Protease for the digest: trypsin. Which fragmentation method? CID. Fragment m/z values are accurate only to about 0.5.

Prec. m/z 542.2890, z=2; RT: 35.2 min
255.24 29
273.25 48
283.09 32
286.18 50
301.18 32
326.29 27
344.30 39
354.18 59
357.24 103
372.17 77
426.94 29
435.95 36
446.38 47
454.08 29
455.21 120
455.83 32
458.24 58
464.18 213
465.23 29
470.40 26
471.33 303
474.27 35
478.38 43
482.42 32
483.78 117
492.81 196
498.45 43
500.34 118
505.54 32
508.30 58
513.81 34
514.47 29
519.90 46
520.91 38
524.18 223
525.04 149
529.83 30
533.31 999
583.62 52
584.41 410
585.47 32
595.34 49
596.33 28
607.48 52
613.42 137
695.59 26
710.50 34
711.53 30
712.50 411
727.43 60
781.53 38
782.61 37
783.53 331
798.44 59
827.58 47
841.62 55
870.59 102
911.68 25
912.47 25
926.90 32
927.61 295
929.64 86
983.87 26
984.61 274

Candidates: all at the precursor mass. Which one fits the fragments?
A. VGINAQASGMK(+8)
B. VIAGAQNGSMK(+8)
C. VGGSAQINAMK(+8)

The answer is C, VGGSAQINAMK(+8). Matched fragment ions of the b and y series: 9 for A, 8 for B and 19 for C.

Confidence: very high, 99%
Labelled peaks:
m/z 273.25: a4
m/z 286.18: y2
m/z 301.18: b4
m/z 344.30: a5
m/z 354.18: b5-H2O
m/z 357.24: y3
m/z 471.33: y4
m/z 482.42: b6-H2O
m/z 492.81: y10^2+
m/z 500.34: b6
m/z 533.31: parent-H2O^2+
m/z 584.41: y5
m/z 595.34: b7-H2O
m/z 613.42: b7
m/z 710.50: b8-NH3
m/z 712.50: y6
m/z 727.43: b8
m/z 781.53: b9-NH3
m/z 783.53: y7
m/z 798.44: b9
m/z 870.59: y8
m/z 927.61: y9
m/z 929.64: b10
m/z 984.61: y10